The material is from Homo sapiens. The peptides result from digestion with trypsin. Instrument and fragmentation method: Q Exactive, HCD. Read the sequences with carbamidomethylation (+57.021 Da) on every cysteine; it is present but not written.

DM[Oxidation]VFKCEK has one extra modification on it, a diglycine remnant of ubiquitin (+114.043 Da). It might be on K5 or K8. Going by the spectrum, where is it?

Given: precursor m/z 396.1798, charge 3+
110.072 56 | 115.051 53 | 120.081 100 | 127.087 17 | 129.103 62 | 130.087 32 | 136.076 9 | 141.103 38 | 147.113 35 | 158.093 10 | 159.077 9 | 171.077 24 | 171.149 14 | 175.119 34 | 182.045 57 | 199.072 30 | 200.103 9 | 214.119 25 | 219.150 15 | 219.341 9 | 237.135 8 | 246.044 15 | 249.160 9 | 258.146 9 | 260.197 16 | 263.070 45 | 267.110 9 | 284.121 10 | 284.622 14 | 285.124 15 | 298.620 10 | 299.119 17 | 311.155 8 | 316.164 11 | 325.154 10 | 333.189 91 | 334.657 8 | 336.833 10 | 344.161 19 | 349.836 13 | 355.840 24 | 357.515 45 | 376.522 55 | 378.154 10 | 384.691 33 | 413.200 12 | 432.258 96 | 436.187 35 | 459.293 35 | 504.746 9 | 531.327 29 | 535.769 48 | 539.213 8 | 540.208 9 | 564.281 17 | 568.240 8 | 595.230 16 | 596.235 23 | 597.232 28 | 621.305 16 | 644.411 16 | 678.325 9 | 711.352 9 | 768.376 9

The site that agrees with y_1 at 147.113 and y_3 at 436.187 is K5 and not K8. The site of modification is K5; the peptide is DM[Oxidation]VFK[GG]CEK.

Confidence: near certain, 99%
What each peak is:
120.081: Imm-F
129.103: y_1-H2O
130.087: y_1-NH3
147.113: y_1
199.072: b_2-CH4SO
258.146: y_2-H2O
263.070: b_2
413.200: y_5 2+
436.187: y_3
678.325: y_4